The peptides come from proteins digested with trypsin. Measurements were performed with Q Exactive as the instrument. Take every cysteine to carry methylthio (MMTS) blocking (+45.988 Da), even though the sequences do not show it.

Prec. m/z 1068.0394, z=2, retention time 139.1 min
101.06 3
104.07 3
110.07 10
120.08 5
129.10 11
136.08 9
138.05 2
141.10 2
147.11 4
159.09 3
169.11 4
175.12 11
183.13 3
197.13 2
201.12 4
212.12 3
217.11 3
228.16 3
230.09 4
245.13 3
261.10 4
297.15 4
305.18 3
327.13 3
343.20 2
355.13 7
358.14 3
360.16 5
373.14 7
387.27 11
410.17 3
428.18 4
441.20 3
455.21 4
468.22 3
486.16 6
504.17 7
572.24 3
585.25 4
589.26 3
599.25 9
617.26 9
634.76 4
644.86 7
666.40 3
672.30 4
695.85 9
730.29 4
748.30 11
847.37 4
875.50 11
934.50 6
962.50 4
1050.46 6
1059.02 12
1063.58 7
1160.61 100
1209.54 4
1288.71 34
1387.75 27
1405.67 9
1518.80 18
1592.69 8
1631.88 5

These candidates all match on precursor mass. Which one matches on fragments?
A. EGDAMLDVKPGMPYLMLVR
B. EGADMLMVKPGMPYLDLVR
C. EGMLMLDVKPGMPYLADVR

The peptide is EGADMLMVKPGMPYLDLVR (B). The number of matched b and y ions is 7 for A, 13 for B and 1 for C.

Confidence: 0.99
Fragment matches: y1 (175.12); y3 (387.27); y7 (875.50); y9 (1063.58); y10 (1160.61); y11 (1288.71); y11^2 (644.86); y13 (1518.80); b4 (373.14); b5 (504.17); b6 (617.26); b7 (748.30); b8 (847.37); b4-18 (355.13); b5-18 (486.16); b6-18 (599.25); b7-18 (730.29); a6 (589.26); p-18^2 (1059.02); internal-ML (245.13); internal-DML (360.16); imm Y (136.08)